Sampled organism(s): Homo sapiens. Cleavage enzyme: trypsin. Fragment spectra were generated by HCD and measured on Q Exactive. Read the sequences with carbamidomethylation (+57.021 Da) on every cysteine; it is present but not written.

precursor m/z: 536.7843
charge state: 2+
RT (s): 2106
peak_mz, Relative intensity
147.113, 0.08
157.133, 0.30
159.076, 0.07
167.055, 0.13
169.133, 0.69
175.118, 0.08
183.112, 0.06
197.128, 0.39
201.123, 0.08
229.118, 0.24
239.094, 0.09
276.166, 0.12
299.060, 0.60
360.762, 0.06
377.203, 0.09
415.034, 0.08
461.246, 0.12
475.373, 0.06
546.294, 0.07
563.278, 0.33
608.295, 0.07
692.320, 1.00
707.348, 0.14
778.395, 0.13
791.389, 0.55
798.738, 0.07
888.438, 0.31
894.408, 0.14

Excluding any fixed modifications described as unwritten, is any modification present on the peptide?
No, there is none to report.

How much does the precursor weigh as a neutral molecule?
Take the m/z, subtract 1.00728, multiply what remains by 2, and you get 1071.554 Da.

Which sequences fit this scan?
ALPVEGTETR
Certainty: high, 99%

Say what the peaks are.
y1+ 175.12; y2+ 276.17; y5+ 563.28; y6+ 692.32; y7+ 791.39; y8+ 888.44; a2+ 157.13; int(GT) 159.08; int(PV-CO) 169.13; int(PV) 197.13; int(VE-CO) 201.12; int(VE) 229.12

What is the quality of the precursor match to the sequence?
Error in ppm: -1.9 (calculated m/z 536.7853).